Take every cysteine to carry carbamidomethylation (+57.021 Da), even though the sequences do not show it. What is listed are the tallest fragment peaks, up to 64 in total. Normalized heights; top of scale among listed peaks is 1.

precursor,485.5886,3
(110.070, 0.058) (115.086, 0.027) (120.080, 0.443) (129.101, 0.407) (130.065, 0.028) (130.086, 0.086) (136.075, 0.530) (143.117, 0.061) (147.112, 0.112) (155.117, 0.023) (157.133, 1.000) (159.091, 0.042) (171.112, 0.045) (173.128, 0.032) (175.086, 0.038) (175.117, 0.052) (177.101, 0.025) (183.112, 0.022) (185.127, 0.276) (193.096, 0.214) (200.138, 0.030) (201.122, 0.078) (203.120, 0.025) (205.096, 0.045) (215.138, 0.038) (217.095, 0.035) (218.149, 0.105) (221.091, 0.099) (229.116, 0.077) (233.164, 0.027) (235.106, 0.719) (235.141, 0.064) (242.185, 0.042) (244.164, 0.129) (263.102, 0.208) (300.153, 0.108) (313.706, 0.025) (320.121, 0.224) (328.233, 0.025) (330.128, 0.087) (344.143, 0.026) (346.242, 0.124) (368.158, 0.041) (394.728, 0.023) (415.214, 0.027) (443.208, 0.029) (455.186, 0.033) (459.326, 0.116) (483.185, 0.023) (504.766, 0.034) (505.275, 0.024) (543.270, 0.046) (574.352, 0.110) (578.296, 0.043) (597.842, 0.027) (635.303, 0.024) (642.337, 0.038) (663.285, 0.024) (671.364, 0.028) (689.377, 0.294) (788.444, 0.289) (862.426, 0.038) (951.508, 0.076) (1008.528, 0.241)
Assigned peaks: immonium F 120.080; y1-H2O 129.101; y1-NH3 130.086; immonium Y 136.075; y1 147.112; a2 157.133; int. FG-CO 177.101; b2 185.127; int. GY-CO 193.096; y2-H2O 200.138; y2-NH3 201.122; int. FG 205.096; y2 218.149; int. GY 221.091; int. LD 229.116; int. DF-CO 235.106; int. LK 242.185; int. DF 263.102; b3 300.153; int. DFG 320.121; y3-H2O 328.233; int. VDD 330.128; int. DDL 344.143; y3 346.242; int. FGY 368.158; y7(2+) 394.728; int. VDDL 443.208; y4 459.326; int. DFGY 483.185; y9(2+) 504.766; y5 574.352; y10(2+) 578.296; y6-H2O 671.364; y6 689.377; y7 788.444; y8 951.508; y9 1008.528
Match: ALDFGYVDDLKAK
ID confidence: confident
Modified residues: none
Chemical formula: C67H103N15O21
Precursor mass error: -0.9 ppm
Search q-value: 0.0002
Neutral mass: 1453.744 Da
Order taken from the database: A1-L2

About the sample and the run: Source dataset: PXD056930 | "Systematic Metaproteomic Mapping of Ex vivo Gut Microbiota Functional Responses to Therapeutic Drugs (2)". Experimental condition: organism: human gut metagenome; material: feces (ex vivo cultured gut microbiota). Proteolysis: trypsin. MS instrument: Orbitrap Exploris 480 | fragmentation: HCD.